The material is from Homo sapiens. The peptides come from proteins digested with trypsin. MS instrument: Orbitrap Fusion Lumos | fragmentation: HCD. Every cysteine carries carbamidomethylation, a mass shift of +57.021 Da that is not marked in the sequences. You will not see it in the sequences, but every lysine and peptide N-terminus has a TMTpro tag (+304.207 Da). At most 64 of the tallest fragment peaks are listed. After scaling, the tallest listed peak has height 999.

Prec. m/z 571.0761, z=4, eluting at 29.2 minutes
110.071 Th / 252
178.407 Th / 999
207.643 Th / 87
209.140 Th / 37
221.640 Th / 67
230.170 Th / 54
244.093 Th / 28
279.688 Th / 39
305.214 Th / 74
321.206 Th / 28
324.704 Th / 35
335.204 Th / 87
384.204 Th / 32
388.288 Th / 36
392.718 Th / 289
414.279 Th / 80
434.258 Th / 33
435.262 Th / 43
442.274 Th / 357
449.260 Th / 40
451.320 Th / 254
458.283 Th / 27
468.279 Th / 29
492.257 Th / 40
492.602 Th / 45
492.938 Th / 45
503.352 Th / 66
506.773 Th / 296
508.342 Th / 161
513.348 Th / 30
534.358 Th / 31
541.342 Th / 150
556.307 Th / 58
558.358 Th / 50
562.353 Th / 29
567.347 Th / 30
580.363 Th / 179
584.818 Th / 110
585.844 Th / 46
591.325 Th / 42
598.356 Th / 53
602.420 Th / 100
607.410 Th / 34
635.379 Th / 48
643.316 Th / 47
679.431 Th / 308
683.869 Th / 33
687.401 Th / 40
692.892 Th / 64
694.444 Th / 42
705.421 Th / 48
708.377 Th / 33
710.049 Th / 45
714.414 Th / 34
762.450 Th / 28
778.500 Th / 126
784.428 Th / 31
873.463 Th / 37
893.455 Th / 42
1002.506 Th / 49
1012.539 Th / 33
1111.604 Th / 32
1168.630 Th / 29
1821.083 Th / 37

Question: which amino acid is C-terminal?
Lysine [K].

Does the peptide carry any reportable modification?
No, there is none to report.

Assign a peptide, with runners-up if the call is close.
HVQDIDVGPTHVVEK - 99%

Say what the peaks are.
110.071 -> H immonium, 221.640 -> b1^2+, 244.093 -> internal-QD, 305.214 -> cleaved tag, 335.204 -> b3^2+, 384.204 -> b4-17^2+, 392.718 -> b4^2+, 414.279 -> a1, 442.274 -> b1, 449.260 -> b5^2+, 451.320 -> y1, 458.283 -> y5^2+, 506.773 -> b6^2+, 513.348 -> a2, 541.342 -> b2, 556.307 -> b7^2+, 562.353 -> y2-18, 580.363 -> y2, 584.818 -> b8^2+, 585.844 -> y8^2+, 635.379 -> y9^2+, 679.431 -> y3, 683.869 -> b10^2+, 692.892 -> y10^2+, 778.500 -> y4, 784.428 -> b4, 1012.539 -> b6, 1111.604 -> b7, 1168.630 -> b8

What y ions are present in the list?
y1, y2, y3, y4, y5, y8, y9 and y10.

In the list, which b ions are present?
b1, b2, b3, b4, b5, b6, b7, b8 and b10.